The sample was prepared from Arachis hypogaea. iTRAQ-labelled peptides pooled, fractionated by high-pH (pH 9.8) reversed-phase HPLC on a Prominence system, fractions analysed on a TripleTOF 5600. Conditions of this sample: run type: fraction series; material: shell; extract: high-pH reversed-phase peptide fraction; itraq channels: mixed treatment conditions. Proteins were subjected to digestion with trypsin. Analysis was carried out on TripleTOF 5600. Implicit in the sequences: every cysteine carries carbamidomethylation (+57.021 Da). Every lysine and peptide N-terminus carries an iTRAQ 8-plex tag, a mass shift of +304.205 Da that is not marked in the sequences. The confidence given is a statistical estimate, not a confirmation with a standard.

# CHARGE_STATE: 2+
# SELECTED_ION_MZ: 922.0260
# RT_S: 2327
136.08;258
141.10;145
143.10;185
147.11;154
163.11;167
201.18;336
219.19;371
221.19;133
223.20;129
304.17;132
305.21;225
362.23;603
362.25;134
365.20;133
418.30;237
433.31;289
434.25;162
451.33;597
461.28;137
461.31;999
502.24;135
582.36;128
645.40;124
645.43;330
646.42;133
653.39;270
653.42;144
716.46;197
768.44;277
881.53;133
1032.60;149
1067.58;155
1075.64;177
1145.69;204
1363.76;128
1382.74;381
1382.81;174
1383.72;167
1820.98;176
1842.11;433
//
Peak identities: 451.33 [y1 +K]; 582.36 [y2 +M]; 653.39 [y3 +A]; 768.44 [y4 +N(deam)]; 1067.58 [y6 +WL]; 1382.74 [y9 +PAF]; 362.23 [b1 +G]; 461.31 [b2 +V]; 1075.64 [b7]; 433.31 [a2]; 502.24 [int(PAFW)]
Proposed peptides:
  GVPAFWLN(deam)AMK (prob. 0.99)
Modified residues: deamidation on N8; Chemical formula: C73[13C]14H135N19[15N]2O20S; Precursor error: +2.8 ppm; Intensity explained: 42%; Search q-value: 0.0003; Neutral mass: 1842.037 Da; Order taken from the database: P3-F5, W6-L7